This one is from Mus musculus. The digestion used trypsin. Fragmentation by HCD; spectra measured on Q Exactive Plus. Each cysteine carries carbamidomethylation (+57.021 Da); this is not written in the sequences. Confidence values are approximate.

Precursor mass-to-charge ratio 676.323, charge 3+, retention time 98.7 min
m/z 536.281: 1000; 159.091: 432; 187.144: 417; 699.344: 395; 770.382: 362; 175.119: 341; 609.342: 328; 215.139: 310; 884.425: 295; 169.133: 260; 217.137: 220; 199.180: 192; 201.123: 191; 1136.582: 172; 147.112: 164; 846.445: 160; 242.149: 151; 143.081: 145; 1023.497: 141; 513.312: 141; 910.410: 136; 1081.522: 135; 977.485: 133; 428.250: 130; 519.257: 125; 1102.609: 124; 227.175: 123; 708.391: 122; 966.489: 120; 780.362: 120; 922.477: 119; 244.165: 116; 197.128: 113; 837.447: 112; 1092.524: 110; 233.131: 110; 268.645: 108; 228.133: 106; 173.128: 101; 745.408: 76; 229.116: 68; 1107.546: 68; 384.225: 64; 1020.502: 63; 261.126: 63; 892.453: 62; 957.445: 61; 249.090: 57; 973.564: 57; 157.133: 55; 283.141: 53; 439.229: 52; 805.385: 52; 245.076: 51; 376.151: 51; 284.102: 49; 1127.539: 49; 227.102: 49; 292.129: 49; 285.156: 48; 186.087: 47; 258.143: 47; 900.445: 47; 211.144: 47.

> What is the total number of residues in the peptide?
A total of 17 residues.

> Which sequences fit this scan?
AALQVEEESWNAYPYTR
Match confidence: 0.99

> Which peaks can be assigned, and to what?
175.12 -> y1, 439.23 -> y3, 536.28 -> y4, 268.65 -> y4^2, 699.34 -> y5, 770.38 -> y6, 884.43 -> y7, 143.08 -> b2, 384.23 -> b4, 957.45 -> b9, 519.26 -> y4-NH3, 159.09 -> immonium W

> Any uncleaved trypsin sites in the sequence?
No site was missed.

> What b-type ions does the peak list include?
b2, b4 and b9.